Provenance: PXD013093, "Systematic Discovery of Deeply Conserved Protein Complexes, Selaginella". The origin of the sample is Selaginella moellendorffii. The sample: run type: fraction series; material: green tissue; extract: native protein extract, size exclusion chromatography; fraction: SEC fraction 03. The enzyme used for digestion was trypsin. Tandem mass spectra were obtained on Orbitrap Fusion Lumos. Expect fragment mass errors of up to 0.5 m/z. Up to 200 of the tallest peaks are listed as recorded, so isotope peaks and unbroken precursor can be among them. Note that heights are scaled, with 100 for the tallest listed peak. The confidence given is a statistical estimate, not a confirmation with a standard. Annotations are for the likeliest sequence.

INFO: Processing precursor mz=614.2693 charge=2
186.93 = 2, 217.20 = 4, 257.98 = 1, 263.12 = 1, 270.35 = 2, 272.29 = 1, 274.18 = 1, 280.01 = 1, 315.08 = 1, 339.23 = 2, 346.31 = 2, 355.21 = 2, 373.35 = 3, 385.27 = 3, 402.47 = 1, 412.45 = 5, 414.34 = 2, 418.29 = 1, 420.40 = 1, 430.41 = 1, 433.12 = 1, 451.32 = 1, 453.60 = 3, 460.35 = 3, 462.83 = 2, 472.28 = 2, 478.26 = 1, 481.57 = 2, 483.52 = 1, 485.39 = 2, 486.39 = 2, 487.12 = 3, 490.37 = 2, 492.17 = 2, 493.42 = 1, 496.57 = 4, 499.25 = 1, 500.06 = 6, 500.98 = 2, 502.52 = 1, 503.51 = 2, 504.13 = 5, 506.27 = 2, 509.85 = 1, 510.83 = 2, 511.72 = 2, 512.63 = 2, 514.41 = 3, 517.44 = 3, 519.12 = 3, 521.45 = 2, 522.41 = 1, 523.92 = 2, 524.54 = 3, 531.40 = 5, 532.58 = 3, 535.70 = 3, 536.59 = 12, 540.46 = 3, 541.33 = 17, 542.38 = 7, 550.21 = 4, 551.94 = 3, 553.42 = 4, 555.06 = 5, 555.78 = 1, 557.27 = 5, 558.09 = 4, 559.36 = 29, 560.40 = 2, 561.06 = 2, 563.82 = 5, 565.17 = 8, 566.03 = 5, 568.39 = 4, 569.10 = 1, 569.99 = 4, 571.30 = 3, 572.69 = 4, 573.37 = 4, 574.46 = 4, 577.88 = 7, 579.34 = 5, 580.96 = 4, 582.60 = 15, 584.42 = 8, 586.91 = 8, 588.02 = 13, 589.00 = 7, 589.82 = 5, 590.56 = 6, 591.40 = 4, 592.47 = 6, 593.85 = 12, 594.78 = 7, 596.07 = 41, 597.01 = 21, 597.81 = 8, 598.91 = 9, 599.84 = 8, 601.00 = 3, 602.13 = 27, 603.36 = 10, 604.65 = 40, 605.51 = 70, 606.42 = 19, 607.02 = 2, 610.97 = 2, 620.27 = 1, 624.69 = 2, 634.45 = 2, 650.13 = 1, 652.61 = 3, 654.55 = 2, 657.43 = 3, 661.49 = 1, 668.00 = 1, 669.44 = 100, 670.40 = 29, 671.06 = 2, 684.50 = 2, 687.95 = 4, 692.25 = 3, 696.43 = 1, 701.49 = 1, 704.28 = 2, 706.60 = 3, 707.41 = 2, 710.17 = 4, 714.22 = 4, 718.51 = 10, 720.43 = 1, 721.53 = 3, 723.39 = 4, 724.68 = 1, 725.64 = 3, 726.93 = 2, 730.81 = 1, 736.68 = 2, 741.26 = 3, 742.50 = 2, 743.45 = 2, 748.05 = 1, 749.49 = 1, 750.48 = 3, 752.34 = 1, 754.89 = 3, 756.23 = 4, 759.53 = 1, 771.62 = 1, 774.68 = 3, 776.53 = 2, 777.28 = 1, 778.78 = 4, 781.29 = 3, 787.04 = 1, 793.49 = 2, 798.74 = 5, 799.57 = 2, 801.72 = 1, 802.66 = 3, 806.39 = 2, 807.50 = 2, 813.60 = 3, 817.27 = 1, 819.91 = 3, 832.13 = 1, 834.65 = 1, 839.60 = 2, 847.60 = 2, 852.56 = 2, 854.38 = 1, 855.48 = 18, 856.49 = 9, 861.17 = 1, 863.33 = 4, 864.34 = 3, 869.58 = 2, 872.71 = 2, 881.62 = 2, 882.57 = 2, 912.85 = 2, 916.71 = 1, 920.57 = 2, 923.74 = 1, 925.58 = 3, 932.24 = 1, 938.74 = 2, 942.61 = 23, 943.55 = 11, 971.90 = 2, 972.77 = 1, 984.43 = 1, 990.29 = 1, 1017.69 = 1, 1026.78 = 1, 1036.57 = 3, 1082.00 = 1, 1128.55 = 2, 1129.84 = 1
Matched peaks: y5 at 669.44; y7 +GE at 855.48; y8 +S at 942.61; y9²⁺ +E at 536.59; y10²⁺ +G at 565.17; b4 at 373.35; b6 +GE at 559.36; b8 +PS at 743.45; b6-H2O at 541.33; prec-H2O²⁺ at 605.51; b6-H2O+i at 542.38; b6+i at 560.40; y5+i at 670.40; y7+i at 856.49; y8+i at 943.55
Rank 1: VGESGEPSM[+15.9949]YR
Confidence in the match: 99%
Theoretical neutral mass: 1226.5238 Da
Explained intensity: 34%
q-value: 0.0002